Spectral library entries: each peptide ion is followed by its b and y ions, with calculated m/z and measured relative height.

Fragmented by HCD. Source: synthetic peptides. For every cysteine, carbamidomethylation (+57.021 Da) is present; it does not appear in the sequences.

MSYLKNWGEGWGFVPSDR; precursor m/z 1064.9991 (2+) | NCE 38
175.119	0.680 = y1;
219.080	0.220 = b2;
290.146	0.030 = y2;
382.143	0.460 = b3;
474.231	1.000 = y4;
495.227	0.070 = b4;
573.299	0.220 = y5;
623.322	0.020 = b5;
720.367	0.150 = y6;
737.365	0.110 = b6;
777.389	0.320 = y7;
923.444	0.030 = b7;
963.468	0.110 = y8;
1020.490	0.480 = y9;
1149.532	0.090 = y10;
1206.554	0.580 = y11;
1392.633	0.360 = y12;
1506.676	0.350 = y13;
1634.771	0.040 = y14

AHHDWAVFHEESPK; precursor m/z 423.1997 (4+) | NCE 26
147.113	0.220 = y1;
173.585	0.060 = b3^2+;
209.103	0.310 = b2;
231.098	0.160 = b4^2+;
244.166	0.210 = y2;
324.138	0.520 = b5^2+;
331.198	0.160 = y3;
346.162	0.280 = b3;
359.656	0.250 = b6^2+;
363.674	0.560 = y6^2+;
367.839	0.100 = b9^3+;
409.191	0.160 = b7^2+;
410.853	0.070 = b10^3+;
437.209	0.930 = y7^2+;
453.867	0.100 = b11^3+;
460.240	0.260 = y4;
461.189	0.430 = b4;
482.878	0.050 = b12^3+;
486.743	0.600 = y8^2+;
494.565	0.180 = y12^3+;
522.261	1.000 = y9^2+;
540.251	0.270 = y13^3+;
551.254	0.060 = b9^2+;
589.283	0.430 = y5;
615.301	0.050 = y10^2+;
647.268	0.200 = b5;
680.297	0.150 = b11^2+;
718.306	0.200 = b6;
723.813	0.170 = b12^2+;
726.342	0.310 = y6;
817.374	0.100 = b7;
873.410	0.310 = y7;
972.479	0.040 = y8

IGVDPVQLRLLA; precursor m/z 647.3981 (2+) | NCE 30
171.113	0.180 = b2;
203.139	0.050 = y2;
270.181	0.090 = b3;
385.208	0.420 = b4;
455.298	0.310 = y8^2+;
472.324	0.080 = y4;
482.261	0.020 = b5;
489.790	0.060 = b9^2+;
512.811	0.050 = y9^2+;
546.332	0.080 = b10^2+;
581.329	0.020 = b6;
585.408	0.090 = y5;
602.874	0.030 = b11^2+;
709.388	0.030 = b7;
713.467	0.210 = y6;
812.535	0.090 = y7;
822.472	0.030 = b8;
909.588	1.000 = y8;
978.573	0.030 = b9;
1024.615	0.340 = y9;
1091.657	0.040 = b10;
1123.683	0.030 = y10;
1180.705	0.160 = y11

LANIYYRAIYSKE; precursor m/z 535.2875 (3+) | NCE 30
148.060	0.070 = y1;
185.128	0.440 = b2;
276.155	0.180 = y2;
299.171	0.290 = b3;
363.187	0.170 = y3;
412.255	0.020 = b4;
433.740	0.030 = y7^2+;
515.272	0.150 = y8^2+;
526.251	0.140 = y4;
596.803	0.580 = y9^2+;
639.335	0.030 = y5;
653.346	0.270 = y10^2+;
710.372	1.000 = y6;
738.382	0.050 = b6;
745.886	0.760 = y12^2+;
866.473	0.050 = y7;
894.483	0.080 = b7;
965.520	0.060 = b8;
1029.536	0.070 = y8;
1192.600	0.140 = y9;
1305.684	0.020 = y10

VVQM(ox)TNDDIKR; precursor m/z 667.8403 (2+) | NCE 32
175.119	0.436 = y1;
199.144	0.491 = b2;
303.214	0.182 = y2;
327.203	0.436 = b3;
416.298	0.309 = y3;
431.225	0.055 = y7^2+;
474.238	0.073 = b4;
504.743	0.127 = y8^2+;
531.325	0.327 = y4;
568.772	0.764 = y9^2+;
618.306	0.418 = y10^2+;
646.352	0.200 = y5;
760.395	0.400 = y6;
861.442	1.000 = y7;
1008.478	0.691 = y8;
1136.536	0.473 = y9

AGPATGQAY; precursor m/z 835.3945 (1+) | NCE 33
129.066	0.060 = b2;
182.081	0.250 = y1;
226.119	1.000 = b3;
253.118	0.160 = y2;
297.156	0.490 = b4;
381.177	0.140 = y3;
398.203	0.520 = b5;
438.198	0.170 = y4;
455.225	0.840 = b6;
539.246	0.310 = y5;
583.283	0.540 = b7;
610.283	0.050 = y6;
654.321	0.540 = b8;
707.336	0.890 = y7;
764.357	0.090 = y8

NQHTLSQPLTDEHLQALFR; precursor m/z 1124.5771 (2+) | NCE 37
175.119	0.170 = y1;
243.109	0.090 = b2;
322.187	0.050 = y2;
380.168	0.350 = b3;
435.271	0.090 = y3;
481.215	0.300 = b4;
506.309	0.110 = y4;
594.299	0.100 = b5;
634.367	0.110 = y5;
681.331	0.110 = b6;
747.451	0.120 = y6;
809.390	0.050 = b7;
884.510	0.320 = y7;
1013.553	0.520 = y8;
1128.580	0.130 = y9;
1229.627	0.110 = y10;
1342.711	0.080 = y11;
1439.764	1.000 = y12;
1567.823	0.080 = y13;
1654.855	0.350 = y14;
1767.939	0.110 = y15;
1868.986	0.110 = y16

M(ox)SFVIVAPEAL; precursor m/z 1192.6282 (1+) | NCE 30
235.075	0.490 = b2;
382.143	0.760 = b3;
429.234	0.900 = y4;
481.212	1.000 = b4;
500.271	0.420 = y5;
594.296	0.540 = b5;
693.364	0.290 = b6;
764.401	0.220 = b7

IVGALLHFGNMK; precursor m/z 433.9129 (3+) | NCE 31
147.113	0.270 = y1;
213.160	0.210 = b2;
270.181	0.230 = b3;
278.153	0.150 = y2;
341.218	0.090 = b4;
367.176	0.520 = y6^2+;
392.196	0.070 = y3;
423.718	0.240 = y7^2+;
449.218	0.440 = y4;
454.302	0.020 = b5;
480.260	0.160 = y8^2+;
515.779	0.100 = y9^2+;
544.289	0.470 = y10^2+;
593.824	0.130 = y11^2+;
596.286	0.820 = y5;
733.345	1.000 = y6;
846.429	0.390 = y7;
959.513	0.100 = y8;
1030.550	0.030 = y9;
1087.572	0.050 = y10